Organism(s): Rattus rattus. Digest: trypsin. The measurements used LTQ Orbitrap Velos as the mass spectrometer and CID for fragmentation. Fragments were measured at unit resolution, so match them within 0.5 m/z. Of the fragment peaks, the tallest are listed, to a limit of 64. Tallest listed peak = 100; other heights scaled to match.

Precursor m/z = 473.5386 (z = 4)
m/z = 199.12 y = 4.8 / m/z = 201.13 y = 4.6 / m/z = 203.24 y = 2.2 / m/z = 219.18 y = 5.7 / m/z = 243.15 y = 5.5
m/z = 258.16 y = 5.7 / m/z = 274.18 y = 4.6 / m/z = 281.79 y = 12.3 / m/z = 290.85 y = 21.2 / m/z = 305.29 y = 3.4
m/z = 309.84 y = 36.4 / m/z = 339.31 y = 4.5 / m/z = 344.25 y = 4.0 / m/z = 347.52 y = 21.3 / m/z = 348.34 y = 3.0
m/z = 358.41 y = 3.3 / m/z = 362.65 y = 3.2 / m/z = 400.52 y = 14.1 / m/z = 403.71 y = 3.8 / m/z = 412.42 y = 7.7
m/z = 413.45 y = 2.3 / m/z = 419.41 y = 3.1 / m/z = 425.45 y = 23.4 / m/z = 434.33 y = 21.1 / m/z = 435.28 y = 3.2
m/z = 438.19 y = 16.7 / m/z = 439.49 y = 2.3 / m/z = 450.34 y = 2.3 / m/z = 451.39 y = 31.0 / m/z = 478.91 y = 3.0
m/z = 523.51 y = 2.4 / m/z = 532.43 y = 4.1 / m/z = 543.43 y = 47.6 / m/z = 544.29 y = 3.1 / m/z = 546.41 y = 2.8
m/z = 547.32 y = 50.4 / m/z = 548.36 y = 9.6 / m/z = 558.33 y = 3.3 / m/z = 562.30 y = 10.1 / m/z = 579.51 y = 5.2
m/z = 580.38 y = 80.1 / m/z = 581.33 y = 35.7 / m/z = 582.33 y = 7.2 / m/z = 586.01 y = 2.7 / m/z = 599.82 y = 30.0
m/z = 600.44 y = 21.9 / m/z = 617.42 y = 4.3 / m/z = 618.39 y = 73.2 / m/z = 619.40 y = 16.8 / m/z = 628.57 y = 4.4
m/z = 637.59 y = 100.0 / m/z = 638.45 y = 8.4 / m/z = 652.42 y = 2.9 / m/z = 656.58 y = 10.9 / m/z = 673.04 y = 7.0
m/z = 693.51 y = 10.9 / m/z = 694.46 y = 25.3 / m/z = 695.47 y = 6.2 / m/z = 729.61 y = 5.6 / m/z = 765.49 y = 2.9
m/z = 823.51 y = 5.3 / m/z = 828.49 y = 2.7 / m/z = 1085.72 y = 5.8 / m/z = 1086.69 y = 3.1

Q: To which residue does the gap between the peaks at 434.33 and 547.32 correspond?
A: Difference 112.99, in line with leucine or isoleucine (L/I) (residue mass 113.08).

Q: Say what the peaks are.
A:
290.85	y_2++
309.84	b_3++
347.52	y_3++
434.33	b_1
435.28	b_1 isotope
451.39	y_1
478.91	b_6++
532.43	y_6++
543.43	b_7++
547.32	b_2
548.36	b_2 isotope
562.30	y_2-H2O
580.38	y_2
581.33	y_2 isotope
599.82	b_8++
600.44	b_3-H2O
618.39	b_3
619.40	b_3 isotope
637.59	y_8++
656.58	b_9++
673.04	y_9++
693.51	y_3
729.61	y_10++
828.49	b_5
1085.72	b_7
1086.69	b_7 isotope

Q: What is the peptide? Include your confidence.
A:
#1 (+304.21)-ELAPLQELIEK(+304.21)	firm

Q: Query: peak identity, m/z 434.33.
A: m/z 434.33 is labelled b_1, which refers to the first residue (E), charge 1+.

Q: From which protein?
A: MOB kinase activator 1A (Mob1a, Q3T1J9, Rattus norvegicus), residues 200 to 210 (shared; other genes: 3).